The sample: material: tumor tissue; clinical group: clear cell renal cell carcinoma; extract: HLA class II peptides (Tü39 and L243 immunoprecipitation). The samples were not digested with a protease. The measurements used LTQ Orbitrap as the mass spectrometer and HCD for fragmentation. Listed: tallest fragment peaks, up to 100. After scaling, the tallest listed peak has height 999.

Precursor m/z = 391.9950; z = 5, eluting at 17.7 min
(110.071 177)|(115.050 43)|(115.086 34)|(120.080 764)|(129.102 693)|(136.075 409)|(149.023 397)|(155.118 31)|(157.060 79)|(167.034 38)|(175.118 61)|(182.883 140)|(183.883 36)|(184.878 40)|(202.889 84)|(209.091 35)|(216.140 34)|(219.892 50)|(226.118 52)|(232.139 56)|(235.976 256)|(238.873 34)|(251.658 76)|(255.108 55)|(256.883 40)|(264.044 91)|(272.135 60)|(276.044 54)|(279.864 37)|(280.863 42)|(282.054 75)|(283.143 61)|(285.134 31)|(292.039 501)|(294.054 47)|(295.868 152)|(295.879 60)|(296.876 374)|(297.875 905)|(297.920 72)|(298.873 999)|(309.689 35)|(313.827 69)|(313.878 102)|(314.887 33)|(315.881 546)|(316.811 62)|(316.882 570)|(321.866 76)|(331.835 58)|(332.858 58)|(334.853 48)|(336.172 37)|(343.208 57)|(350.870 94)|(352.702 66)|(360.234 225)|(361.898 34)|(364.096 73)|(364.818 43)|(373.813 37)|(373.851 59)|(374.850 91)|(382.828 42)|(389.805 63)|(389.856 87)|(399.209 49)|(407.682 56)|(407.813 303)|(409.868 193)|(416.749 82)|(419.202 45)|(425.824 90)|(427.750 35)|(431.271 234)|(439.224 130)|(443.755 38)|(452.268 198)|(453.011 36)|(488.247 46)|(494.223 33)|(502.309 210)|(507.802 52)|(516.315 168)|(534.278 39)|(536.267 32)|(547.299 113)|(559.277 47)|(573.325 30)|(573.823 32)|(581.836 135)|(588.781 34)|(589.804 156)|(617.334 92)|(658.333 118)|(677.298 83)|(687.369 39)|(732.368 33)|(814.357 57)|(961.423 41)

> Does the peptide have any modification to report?
No modifications to list.

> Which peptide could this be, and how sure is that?
- SDKYFHARGNYDAAKRG: 0.99

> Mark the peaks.
* 110.071 = Imm-H
* 120.080 = Imm-F
* 136.075 = Imm-Y
* 216.140 = y4^2+
* 232.139 = y2
* 251.658 = y5^2+
* 343.208 = y3-NH3
* 360.234 = y3
* 399.209 = int(ARGN)
* 431.271 = y4
* 439.224 = y12^3+
* 488.247 = y13^3+
* 494.223 = b4
* 502.309 = y5
* 588.781 = b10^2+
* 589.804 = y11^2+
* 617.334 = y6
* 658.333 = y12^2+

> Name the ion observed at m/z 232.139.
The peak at m/z 232.139 comes from y2, that is, the last 2 residues (RG), charge 1+.

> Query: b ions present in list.
b4 and b10.